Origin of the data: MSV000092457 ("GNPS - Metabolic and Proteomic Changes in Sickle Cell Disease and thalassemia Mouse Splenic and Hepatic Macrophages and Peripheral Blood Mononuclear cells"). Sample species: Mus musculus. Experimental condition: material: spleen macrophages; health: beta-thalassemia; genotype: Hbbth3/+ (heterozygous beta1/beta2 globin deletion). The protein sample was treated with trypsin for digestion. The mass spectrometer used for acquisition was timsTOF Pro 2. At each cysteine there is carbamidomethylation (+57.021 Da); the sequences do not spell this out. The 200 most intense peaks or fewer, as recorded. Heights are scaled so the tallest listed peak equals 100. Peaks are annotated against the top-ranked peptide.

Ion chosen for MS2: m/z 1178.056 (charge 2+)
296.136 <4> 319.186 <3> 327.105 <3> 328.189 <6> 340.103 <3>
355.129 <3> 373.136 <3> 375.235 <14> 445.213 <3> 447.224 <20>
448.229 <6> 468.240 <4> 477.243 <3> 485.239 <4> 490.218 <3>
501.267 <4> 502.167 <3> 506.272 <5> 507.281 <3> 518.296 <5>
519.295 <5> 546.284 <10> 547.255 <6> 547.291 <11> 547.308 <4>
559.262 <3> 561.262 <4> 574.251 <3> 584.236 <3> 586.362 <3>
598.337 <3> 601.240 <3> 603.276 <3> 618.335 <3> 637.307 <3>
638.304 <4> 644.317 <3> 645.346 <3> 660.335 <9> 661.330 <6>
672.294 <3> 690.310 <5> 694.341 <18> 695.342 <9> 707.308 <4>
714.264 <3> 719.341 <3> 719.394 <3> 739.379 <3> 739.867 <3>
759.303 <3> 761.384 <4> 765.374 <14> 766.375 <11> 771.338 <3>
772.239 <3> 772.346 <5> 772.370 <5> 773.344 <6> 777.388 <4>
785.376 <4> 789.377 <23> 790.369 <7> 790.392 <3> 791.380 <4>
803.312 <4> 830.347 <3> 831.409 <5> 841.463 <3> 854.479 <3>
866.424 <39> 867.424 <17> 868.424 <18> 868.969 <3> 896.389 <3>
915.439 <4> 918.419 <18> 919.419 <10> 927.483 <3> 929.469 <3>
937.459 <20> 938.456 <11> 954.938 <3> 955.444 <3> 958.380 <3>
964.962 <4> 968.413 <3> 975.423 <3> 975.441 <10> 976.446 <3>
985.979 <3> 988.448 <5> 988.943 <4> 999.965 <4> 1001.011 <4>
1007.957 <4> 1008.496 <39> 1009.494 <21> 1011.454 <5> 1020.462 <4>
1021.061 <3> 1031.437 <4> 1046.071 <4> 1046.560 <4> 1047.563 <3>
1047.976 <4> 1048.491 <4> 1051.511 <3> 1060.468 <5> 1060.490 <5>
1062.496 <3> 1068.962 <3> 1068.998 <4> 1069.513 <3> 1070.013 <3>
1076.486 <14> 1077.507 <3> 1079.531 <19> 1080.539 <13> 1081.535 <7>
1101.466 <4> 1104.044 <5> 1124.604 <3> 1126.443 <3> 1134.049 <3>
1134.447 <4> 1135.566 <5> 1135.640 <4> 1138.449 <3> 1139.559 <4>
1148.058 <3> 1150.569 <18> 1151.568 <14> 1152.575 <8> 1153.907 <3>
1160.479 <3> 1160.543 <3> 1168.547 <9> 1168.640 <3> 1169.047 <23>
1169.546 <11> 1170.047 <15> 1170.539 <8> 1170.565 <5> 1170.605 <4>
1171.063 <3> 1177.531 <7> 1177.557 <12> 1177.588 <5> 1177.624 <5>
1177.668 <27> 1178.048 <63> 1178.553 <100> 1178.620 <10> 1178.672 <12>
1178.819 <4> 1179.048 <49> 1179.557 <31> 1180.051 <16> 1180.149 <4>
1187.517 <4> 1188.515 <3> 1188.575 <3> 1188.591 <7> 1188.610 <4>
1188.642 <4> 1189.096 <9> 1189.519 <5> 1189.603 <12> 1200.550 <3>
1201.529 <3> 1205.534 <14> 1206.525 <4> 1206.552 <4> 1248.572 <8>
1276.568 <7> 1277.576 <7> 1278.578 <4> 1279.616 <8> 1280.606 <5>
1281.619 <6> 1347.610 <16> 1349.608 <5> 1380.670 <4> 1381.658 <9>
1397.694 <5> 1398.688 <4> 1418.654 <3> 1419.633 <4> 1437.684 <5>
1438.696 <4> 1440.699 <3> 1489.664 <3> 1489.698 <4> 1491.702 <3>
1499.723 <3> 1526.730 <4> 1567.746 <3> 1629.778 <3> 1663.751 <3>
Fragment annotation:
* 328.19 = internal-VEV
* 373.14 = internal-NEE
* 375.24 = y3
* 447.22 = b4
* 448.23 = b4 13C
* 506.27 = y4
* 637.31 = y5
* 660.34 = b6
* 694.34 = y6
* 695.34 = y6 13C
* 719.34 = y15²⁺
* 761.38 = a7
* 765.37 = y7
* 766.38 = y7 13C
* 772.35 = b7-NH3
* 789.38 = b7
* 866.42 = y8
* 867.42 = y8 13C
* 868.42 = y8 13C2
* 918.42 = b8
* 919.42 = b8 13C
* 937.46 = y9
* 938.46 = y9 13C
* 954.94 = y19²⁺
* 955.44 = y19²⁺ 13C
* 975.44 = b9
* 976.45 = b9 13C
* 1008.50 = y10
* 1009.49 = y10 13C
* 1048.49 = a10
* 1060.49 = y21-NH3²⁺
* 1062.50 = y11-NH3
* 1069.00 = y21²⁺
* 1076.49 = b10
* 1079.53 = y11
* 1080.54 = y11 13C
* 1081.54 = y11 13C2
* 1150.57 = y12
* 1151.57 = y12 13C
* 1152.58 = y12 13C2
* 1169.05 = precursor-H2O²⁺
* 1169.55 = precursor-H2O²⁺ 13C
* 1170.05 = precursor-H2O²⁺ 13C2
* 1170.54 = precursor-H2O²⁺ 13C3
* 1177.53 = a11
* 1178.05 = precursor²⁺
* 1178.55 = precursor²⁺ 13C
* 1187.52 = b11-H2O
* 1188.52 = b11-H2O 13C
* 1205.53 = b11
* 1248.57 = a12
* 1276.57 = b12
* 1277.58 = b12 13C
* 1278.58 = b12 13C2
* 1279.62 = y13
* 1347.61 = b13
* 1380.67 = y14
* 1418.65 = b14
* 1437.68 = y15
* 1438.70 = y15 13C
* 1489.66 = b15
Leading candidate: AFVEVNEEGTEAAAATAGMMTVR
Confidence in the match: 99%
Alternatives: none found
Mods: none; Elemental formula: C98H159N27O36S2; Bonds covered: 17 of 22; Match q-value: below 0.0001; Measured neutral mass: 2354.097 Da; Order not fixed by the main ion series: A1-F2, V3-E4, V5-N6, T21-R23